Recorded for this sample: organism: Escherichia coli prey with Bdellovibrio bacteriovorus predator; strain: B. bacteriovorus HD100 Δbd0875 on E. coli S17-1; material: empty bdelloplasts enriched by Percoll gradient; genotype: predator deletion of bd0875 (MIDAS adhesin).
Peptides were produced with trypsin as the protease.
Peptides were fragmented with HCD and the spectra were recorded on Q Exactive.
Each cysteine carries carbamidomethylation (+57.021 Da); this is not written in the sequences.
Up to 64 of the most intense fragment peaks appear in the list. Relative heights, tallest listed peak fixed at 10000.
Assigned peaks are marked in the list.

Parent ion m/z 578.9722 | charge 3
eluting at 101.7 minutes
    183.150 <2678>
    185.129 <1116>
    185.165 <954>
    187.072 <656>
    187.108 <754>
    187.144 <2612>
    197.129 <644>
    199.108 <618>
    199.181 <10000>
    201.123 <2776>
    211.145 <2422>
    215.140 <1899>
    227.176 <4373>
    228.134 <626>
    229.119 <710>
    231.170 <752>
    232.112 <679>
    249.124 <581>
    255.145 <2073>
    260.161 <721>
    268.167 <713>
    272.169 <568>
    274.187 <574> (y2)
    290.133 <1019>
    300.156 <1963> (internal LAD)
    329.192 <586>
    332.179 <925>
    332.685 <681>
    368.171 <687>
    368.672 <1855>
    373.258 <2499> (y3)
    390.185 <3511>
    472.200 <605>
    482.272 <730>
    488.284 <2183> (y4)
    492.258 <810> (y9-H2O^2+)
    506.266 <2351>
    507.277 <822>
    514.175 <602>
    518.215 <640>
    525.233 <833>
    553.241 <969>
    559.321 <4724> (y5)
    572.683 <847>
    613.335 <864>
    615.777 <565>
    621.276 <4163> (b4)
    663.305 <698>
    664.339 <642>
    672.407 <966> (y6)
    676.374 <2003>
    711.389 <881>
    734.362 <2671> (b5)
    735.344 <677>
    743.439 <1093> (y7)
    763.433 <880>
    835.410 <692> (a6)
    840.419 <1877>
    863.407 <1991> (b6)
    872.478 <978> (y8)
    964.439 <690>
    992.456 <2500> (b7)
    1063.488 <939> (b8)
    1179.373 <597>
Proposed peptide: RWYDLEEALADVVR (0.90)
PTMs: none
Molecular formula: C78H119N21O24
Precursor mass error: +12.1 ppm
Backbone bonds with an ion: 9 of 13
Termini: one end was not made by the enzyme